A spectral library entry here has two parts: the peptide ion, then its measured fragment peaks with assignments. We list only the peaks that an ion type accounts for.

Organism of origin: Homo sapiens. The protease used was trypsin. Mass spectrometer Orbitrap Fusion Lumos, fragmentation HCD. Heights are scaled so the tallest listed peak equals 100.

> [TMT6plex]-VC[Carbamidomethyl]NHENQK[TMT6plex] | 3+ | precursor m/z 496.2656
110.071 67 Imm-H
230.170 53 intact tag
267.109 4 internal HE
301.244 6 a1
329.239 14 b1
361.683 6 b4-H2O++
362.177 22 b4-NH3++
370.690 46 b4++
376.276 46 y1
426.698 9 b5-NH3++
435.211 27 b5++
442.743 7 y5++
483.720 6 b6-NH3++
486.323 5 y2-H2O
487.308 15 y2-NH3
489.269 29 b2
490.266 12 parent-H2O+++
490.592 34 parent-NH3+++
492.232 14 b6++
504.335 29 y2
556.260 4 b7++
571.268 6 y7-NH3++
575.317 27 a3
579.779 4 y7++
601.350 14 y3-NH3
603.312 100 b3
618.377 78 y3
712.376 15 a4
723.345 8 b4-NH3
729.408 10 y4-H2O
730.394 13 y4-NH3
740.370 20 b4
747.419 36 y4
869.414 4 b5
Est. probability: 0.99

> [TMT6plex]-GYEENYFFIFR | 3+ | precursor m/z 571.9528
120.080 88 Imm-F
136.075 90 Imm-Y
175.118 27 y1
230.169 37 intact tag
244.092 11 internal EN
267.148 10 internal FF-CO
287.191 9 b1
295.142 9 internal FF
305.160 23 y2-NH3
322.187 19 y2
422.259 8 a2
435.271 38 y3
450.255 36 b2
551.303 12 a3
579.297 60 b3
582.340 96 y4
680.347 13 a4
708.339 59 b4
729.409 79 y5
794.389 18 a5
805.360 8 b5-NH3
822.383 100 b5
892.472 18 y6
957.457 17 a6
968.426 8 b6-NH3
985.450 20 b6
Est. probability: 0.99